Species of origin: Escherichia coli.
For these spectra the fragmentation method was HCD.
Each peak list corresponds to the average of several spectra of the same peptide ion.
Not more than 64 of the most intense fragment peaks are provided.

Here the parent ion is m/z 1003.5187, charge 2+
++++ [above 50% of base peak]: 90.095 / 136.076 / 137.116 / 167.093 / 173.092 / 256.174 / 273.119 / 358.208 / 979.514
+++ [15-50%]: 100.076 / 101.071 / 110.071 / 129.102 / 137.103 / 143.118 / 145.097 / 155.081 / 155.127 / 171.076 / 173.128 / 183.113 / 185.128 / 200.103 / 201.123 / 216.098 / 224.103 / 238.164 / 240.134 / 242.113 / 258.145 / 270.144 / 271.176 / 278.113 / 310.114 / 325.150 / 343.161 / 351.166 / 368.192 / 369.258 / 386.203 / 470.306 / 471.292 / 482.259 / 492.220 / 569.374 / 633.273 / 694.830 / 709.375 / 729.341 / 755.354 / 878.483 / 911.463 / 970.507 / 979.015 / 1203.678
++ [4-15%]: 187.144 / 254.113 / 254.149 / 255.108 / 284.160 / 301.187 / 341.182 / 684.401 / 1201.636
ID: ISGAGIQESH[+57.0215]VH[+57.0215]DVTITK
ID confidence: 0.35
Other candidates: ISGAGIQESH[+57.0215]VHD[+57.0215]VTITK (0.05)
The doubt is over which residue is modified.
Ion assignments, assuming the first:
101.071  Imm-Q
110.071  Imm-H
129.102  y1-H2O
173.128  a2
183.113  b2-H2O
201.123  b2
240.134  b3-H2O
258.145  b3
358.208  a5
368.192  b5-H2O
386.203  b5